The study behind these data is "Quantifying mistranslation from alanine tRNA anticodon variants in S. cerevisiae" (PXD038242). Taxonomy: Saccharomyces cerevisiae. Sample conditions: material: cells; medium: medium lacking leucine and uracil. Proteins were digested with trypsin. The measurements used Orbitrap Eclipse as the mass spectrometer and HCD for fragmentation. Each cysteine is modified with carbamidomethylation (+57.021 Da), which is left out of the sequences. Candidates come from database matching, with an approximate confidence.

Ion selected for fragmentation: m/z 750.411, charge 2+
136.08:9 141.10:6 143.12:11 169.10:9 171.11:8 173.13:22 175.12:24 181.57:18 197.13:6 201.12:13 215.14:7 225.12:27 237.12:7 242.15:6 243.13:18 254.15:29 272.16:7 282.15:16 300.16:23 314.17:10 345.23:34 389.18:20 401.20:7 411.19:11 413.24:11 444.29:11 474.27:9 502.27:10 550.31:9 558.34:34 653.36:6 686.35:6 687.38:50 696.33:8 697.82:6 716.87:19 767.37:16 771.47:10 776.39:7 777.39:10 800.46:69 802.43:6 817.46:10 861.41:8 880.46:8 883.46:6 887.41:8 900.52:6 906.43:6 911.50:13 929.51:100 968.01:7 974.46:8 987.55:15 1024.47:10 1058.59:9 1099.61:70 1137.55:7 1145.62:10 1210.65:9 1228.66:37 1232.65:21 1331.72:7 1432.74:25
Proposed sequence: ASLEK[Acetyl]ELENVGIR, near certain
Molecular formula: C64H110N18O23
Calculated mass: 1498.7991 Da
Explained intensity: 63%
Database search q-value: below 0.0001
Protein: Ribosome-interacting GTPase 2 (RBG2, P53295)
Position in protein: 158-170
Protein's organism: Saccharomyces cerevisiae
Neutral mass: 1498.807 Da
Fragment ions: [(175.12, "y1"), (345.23, "y3"), (444.29, "y4"), (558.34, "y5"), (687.38, "y6"), (800.46, "y7"), (929.51, "y8"), (1099.61, "y9"), (550.31, "y9^2+"), (1228.66, "y10"), (272.16, "b3"), (401.20, "b4"), (911.50, "y8-18"), (1210.65, "y10-18"), (254.15, "b3-18"), (171.11, "int(GI)"), (173.13, "int(SL-28)"), (201.12, "int(SL)"), (215.14, "int(LE-28)"), (225.12, "int(LE-18)"), (243.13, "int(LE)"), (282.15, "int(EK[Acetyl]-18)"), (300.16, "int(EK[Acetyl])"), (413.24, "int(LEK[Acetyl])"), (143.12, "Imm-K(ac)")]